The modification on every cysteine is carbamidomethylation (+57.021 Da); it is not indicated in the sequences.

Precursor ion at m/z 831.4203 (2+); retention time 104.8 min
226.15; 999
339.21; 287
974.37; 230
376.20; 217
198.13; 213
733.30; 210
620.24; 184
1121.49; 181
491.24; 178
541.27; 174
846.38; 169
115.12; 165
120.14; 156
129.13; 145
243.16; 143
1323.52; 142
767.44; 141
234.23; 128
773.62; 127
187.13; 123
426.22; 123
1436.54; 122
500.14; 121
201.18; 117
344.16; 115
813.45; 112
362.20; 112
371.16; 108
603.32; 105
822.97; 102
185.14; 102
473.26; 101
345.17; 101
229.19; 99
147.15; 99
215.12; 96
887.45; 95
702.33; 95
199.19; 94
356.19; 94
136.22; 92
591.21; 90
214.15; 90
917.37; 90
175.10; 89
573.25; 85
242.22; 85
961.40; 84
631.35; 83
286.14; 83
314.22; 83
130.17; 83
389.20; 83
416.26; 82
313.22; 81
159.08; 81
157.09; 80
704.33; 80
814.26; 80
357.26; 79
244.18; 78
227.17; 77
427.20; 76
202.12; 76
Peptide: PQLSDFGALLEEQSK
Certainty: near certain
Theoretical neutral mass: 1660.8308 Da | Matched intensity: 49% | Cleavages seen: 13 of 14 | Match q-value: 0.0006 | Stretches of unproven order: P1-Q2
Ions assigned: y1 147.15 | y2 234.23 | y3 362.20 | y4 491.24 | y5 620.24 | y6 733.30 | y7 846.38 | y8 917.37 | y9 974.37 | y10 1121.49 | y12 1323.52 | y13 1436.54 | b2 226.15 | b3 339.21 | b4 426.22 | b5 541.27 | y1-H2O 129.13 | y3-H2O 344.16 | y4-H2O 473.26 | a2 198.13 | imm(F) 120.14

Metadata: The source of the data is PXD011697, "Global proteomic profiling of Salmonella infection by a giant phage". Organism(s): Salmonella phage SPN3US. Experimental condition: material: cells; medium: M9CA medium with glucose. Protein digestion was performed with trypsin. Data acquired on Orbitrap Fusion Lumos. Fragment masses are of low resolution, good to about 0.5 m/z.